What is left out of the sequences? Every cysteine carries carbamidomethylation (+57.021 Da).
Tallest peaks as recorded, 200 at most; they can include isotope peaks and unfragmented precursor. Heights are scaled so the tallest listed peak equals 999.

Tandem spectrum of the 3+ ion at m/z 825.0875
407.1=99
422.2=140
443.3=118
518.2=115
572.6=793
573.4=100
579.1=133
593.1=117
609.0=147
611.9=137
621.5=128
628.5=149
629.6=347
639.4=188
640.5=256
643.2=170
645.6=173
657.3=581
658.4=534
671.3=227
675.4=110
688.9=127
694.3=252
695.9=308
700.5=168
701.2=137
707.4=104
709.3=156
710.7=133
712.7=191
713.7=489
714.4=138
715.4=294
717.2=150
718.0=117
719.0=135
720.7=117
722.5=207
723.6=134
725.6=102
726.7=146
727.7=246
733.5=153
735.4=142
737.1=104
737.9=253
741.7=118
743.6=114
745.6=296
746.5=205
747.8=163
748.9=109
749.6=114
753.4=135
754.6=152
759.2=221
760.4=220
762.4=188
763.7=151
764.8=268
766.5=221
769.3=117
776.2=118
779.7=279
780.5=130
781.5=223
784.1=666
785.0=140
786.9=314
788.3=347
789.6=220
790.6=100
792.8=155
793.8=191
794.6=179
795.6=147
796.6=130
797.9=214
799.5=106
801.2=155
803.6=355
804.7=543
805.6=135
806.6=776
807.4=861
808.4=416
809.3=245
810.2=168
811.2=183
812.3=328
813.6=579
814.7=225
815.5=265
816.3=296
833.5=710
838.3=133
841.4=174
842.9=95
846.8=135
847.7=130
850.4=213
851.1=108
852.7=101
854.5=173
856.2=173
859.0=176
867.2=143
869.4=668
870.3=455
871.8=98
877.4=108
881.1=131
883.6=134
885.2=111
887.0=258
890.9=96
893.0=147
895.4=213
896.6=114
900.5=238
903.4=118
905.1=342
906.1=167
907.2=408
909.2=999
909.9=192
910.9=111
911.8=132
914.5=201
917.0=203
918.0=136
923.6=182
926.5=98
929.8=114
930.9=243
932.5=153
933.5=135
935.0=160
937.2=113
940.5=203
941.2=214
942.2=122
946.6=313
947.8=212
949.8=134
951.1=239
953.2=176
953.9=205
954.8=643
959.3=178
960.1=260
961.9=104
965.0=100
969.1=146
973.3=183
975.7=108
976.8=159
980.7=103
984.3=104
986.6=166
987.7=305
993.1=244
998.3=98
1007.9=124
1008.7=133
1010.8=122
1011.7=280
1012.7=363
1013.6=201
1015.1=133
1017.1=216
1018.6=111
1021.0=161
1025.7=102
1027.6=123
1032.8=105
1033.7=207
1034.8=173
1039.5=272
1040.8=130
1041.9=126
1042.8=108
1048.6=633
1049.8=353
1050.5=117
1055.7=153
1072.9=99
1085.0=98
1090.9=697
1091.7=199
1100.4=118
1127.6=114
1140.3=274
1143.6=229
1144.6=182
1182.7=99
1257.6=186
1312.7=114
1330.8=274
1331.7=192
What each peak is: y7 833.5; y8 932.5; y10 1143.6; y11 1257.6; y11++ 629.6; y13++ 713.7; y14++ 786.9; y16++ 909.2; b7 657.3; b10 1048.6; y10 isotope 1144.6
Interpretation: AVASLNTPFM[+15.9949]PANPNVSPM[+15.9949]EIIK
Posterior probability: 0.90
Other candidates: nothing close
Molecular formula: C109H177N27O34S2
Theoretical neutral mass: 2472.2393 Da
Error: +0.6 ppm
Matched intensity: 11%
Bonds covered: 7 of 22
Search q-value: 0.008
Taxon: Equus caballus
Neutral mass: 2472.241 Da

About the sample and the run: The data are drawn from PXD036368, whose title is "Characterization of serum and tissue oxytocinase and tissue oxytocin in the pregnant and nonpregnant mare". The sample comes from Equus caballus. The protease used was trypsin. Recorded on Orbitrap Fusion. Expect fragment mass errors of up to 0.5 m/z.